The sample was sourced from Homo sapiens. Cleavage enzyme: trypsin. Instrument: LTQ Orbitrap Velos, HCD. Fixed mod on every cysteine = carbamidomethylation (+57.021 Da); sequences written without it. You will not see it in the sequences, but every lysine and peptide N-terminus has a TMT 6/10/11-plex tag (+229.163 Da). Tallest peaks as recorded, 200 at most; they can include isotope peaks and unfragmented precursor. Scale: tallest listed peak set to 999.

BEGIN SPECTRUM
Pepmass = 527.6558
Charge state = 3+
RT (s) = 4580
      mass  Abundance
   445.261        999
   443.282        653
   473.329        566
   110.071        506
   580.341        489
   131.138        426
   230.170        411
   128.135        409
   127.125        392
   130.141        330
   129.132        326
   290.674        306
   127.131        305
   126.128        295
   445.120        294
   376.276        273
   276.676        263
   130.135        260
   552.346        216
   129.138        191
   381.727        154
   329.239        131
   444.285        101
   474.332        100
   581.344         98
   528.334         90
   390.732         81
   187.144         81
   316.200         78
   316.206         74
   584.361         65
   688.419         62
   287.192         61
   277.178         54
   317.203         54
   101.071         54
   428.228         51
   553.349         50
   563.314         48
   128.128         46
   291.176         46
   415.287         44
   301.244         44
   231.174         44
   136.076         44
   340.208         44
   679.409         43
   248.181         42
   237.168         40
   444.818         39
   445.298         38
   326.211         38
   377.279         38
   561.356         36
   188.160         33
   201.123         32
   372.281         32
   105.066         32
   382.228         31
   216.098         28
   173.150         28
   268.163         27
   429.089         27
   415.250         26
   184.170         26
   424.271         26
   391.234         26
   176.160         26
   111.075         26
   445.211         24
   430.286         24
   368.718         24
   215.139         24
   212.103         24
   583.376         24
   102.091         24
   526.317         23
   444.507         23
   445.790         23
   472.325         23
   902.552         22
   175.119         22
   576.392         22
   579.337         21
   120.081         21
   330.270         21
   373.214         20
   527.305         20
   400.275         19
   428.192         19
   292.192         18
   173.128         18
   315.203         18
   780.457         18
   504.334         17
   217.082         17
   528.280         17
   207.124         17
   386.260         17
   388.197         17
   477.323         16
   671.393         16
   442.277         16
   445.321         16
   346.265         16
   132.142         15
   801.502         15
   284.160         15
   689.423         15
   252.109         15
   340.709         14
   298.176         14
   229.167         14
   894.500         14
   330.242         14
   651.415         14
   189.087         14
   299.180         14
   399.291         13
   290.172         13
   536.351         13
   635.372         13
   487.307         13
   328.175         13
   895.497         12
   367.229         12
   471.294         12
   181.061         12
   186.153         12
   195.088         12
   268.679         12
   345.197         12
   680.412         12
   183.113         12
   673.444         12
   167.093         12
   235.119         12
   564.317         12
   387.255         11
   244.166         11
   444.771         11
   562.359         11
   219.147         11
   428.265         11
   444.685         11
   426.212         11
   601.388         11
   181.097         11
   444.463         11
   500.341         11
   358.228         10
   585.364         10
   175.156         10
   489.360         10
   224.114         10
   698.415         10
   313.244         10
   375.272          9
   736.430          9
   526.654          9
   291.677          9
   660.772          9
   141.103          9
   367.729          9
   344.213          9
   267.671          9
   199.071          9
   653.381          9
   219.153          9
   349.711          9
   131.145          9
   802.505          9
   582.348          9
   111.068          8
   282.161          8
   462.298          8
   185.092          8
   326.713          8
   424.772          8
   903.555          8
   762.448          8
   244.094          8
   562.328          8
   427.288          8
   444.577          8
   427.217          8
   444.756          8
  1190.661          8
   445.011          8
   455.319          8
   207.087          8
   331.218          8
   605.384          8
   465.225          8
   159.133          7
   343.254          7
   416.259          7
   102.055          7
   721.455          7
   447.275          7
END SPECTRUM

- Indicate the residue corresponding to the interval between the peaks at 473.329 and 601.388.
  A difference of 128.059 is observed; it matches glutamine (Q), residue mass 128.059.

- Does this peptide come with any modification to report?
  None.

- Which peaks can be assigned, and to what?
  376.28 is y1 +K, 473.33 is y2 +P, 237.17 is y2^2, 601.39 is y3 +Q, 688.42 is y4 +S, 801.50 is y5 +L, 902.55 is y6 +T, 329.24 is b1 +V, 443.28 is b2 +N, 580.34 is b3 +H, 290.67 is b3^2, 679.41 is b4 +V, 340.21 is b4^2, 780.46 is b5 +T, 390.73 is b5^2, 447.28 is b6^2 +L, 455.32 is y2-H2O, 583.38 is y3-H2O, 584.36 is y3-NH3, 671.39 is y4-NH3, 562.33 is b3-H2O, 563.31 is b3-NH3, 282.16 is b3-NH3^2, 762.45 is b5-H2O, 381.73 is b5-H2O^2, 301.24 is a1, 415.29 is a2, 552.35 is a3, 651.42 is a4, 173.13 is int(VT-CO), 183.11 is int(VT-H2O), 187.14 is int(TL-CO), 201.12 is int(VT), 215.14 is int(TL), 216.10 is int(SQ), 224.11 is int(NH-CO), 252.11 is int(NH), 101.07 is Q immonium, 110.07 is H immonium, 230.17 is intact tag, 126.13 is reporter, 127.13 is reporter, 127.13 is reporter, 128.13 is reporter, 128.14 is reporter, 129.13 is reporter, 129.14 is reporter, 130.14 is reporter, 130.14 is reporter, 131.14 is reporter, 131.15 is reporter, 111.08 is H immonium M+1, 132.14 is reporter M+1, 231.17 is intact tag M+1, 291.18 is b3^2 M+1, 291.68 is b3^2 M+2, 330.24 is b1 M+1, 340.71 is b4^2 M+1, 377.28 is y1 M+1, 382.23 is b5-H2O^2 M+1, 391.23 is b5^2 M+1, 444.29 is b2 M+1, 474.33 is y2 M+1, 553.35 is a3 M+1, 564.32 is b3-NH3 M+1, 581.34 is b3 M+1, 582.35 is b3 M+2, 585.36 is y3-NH3 M+1, 680.41 is b4 M+1, 689.42 is y4 M+1, 802.51 is y5 M+1, 903.56 is y6 M+1

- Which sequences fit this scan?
  VNHVTLSQPK
Certainty: near certain, 99%

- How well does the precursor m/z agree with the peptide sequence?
  Calc. m/z 527.6557, error +0.3 ppm.

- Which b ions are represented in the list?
  b1, b2, b3, b4, b5 and b6.

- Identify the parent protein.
  Beta-2-microglobulin (B2M, P61769), residues 102 to 111.